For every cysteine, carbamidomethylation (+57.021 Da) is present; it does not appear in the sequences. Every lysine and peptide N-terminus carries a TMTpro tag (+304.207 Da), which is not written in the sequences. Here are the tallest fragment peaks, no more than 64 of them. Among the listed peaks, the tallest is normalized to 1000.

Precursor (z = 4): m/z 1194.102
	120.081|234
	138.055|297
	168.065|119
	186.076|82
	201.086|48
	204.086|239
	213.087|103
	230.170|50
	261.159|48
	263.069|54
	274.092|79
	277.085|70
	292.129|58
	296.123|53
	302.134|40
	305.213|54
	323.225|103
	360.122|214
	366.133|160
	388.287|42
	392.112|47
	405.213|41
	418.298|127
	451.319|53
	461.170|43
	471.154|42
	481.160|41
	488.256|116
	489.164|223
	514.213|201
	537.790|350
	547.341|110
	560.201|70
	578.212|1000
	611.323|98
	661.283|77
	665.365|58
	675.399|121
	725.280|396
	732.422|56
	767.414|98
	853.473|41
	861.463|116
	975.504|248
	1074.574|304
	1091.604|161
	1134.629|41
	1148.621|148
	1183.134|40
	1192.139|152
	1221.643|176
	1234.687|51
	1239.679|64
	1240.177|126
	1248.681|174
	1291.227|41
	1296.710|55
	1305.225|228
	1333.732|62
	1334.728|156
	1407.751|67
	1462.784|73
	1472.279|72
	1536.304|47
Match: LEQGENVFLQATDKNSLLGM(+15.99)EGANSIFSGFLLFPDM(+15.99)EA (confidence 99%)
Chemical formula: C200[13C]14H332N46[15N]4O68S2; Share of listed intensity explained: 72%; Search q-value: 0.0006; Source protein: Complement C1q subcomponent subunit B (C1QB, P02746); Location: 216-253; Residues the ladder does not order: A11-K14, M20-L32, M36-A38
Peak identities:
120.08 → immonium F
201.09 → y2-18
213.09 → PD internal
261.16 → FL internal
263.07 → DM(+15.99) internal
277.09 → M(+15.99)E internal
292.13 → FSG internal
302.13 → y3-64
305.21 → cleaved tag
360.12 → PDM(+15.99) internal
366.13 → y3
392.11 → DM(+15.99)E internal
405.21 → IFSG internal
418.30 → b1
481.16 → y4
489.16 → PDM(+15.99)E internal
514.21 → y5-64
547.34 → b2
560.20 → y5-18
578.21 → y5
661.28 → y6-64
675.40 → b3
725.28 → y6
732.42 → b4
861.46 → b5
975.50 → b6
1074.57 → b7
1091.60 → b14(2+)
1148.62 → b15(2+)
1183.13 → b16-18(2+)
1192.14 → b16(2+)
1221.64 → b8
1239.68 → b17-18(2+)
1240.18 → b17-17(2+)
1248.68 → b17(2+)
1296.71 → b18-17(2+)
1305.23 → b18(2+)
1333.73 → b19(2+)
1334.73 → b9
1462.78 → b10

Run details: The sample under study is from Homo sapiens. The proteins underwent trypsin digestion. Instrument used: Orbitrap Exploris 480. Fragmentation used: HCD.